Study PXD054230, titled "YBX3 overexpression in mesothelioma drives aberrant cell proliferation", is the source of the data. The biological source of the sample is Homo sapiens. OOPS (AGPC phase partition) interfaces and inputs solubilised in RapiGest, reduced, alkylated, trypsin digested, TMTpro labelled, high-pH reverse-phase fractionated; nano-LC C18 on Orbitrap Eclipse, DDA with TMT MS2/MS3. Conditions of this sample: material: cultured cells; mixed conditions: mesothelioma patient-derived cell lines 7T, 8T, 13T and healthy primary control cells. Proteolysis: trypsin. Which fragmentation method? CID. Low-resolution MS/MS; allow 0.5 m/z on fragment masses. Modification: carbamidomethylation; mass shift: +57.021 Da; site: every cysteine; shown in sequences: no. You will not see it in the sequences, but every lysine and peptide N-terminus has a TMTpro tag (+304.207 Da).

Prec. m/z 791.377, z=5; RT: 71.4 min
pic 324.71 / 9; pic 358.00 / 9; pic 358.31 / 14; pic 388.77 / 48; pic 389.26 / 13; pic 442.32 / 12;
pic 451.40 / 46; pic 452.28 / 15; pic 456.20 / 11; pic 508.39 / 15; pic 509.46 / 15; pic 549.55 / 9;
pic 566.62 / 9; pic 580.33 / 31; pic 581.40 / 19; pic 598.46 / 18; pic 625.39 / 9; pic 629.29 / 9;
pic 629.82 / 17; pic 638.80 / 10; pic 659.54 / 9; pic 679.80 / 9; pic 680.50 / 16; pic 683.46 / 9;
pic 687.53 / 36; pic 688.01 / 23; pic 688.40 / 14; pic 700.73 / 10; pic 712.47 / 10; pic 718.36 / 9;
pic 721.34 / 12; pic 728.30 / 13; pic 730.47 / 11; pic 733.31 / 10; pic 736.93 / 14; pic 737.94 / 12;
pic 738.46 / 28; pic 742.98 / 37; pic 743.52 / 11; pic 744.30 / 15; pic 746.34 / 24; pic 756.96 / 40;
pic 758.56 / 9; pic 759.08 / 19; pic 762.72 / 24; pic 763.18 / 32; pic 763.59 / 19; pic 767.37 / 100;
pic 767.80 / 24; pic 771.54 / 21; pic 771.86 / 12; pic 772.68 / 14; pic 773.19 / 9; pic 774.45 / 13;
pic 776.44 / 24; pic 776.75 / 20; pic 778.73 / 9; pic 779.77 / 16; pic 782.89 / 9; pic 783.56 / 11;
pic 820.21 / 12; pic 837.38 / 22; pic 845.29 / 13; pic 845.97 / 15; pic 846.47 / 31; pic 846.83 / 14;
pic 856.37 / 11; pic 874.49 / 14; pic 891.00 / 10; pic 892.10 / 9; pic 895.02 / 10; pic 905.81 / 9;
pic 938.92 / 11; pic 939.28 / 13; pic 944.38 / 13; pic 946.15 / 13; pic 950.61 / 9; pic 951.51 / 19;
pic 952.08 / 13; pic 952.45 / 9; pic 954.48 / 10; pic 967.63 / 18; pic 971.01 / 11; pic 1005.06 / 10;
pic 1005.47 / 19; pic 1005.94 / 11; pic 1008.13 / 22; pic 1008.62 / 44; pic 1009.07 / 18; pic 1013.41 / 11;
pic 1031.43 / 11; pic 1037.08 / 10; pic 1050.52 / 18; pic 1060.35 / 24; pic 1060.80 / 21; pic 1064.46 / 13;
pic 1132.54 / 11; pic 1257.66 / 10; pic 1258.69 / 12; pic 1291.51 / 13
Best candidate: GPAESPDEGITTTEGEGECEQTPEELEPVEK
Probability: 0.90
Modified residues: only the fixed ones | Monoisotopic mass: 3951.8552 Da | Intensity explained: 16% | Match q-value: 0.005 | Organism: Homo sapiens | Observed mass: 3951.849 Da
Peak identities: {"388.77": "y4^2+", "451.40": "y1", "452.28": "y1 isotope", "580.33": "y2", "687.53": "y9^2+", "746.34": "b5", "776.44": "y4", "1031.43": "b18^2+", "1132.54": "y17^2+", "1257.66": "b10", "1258.69": "y8-H2O"}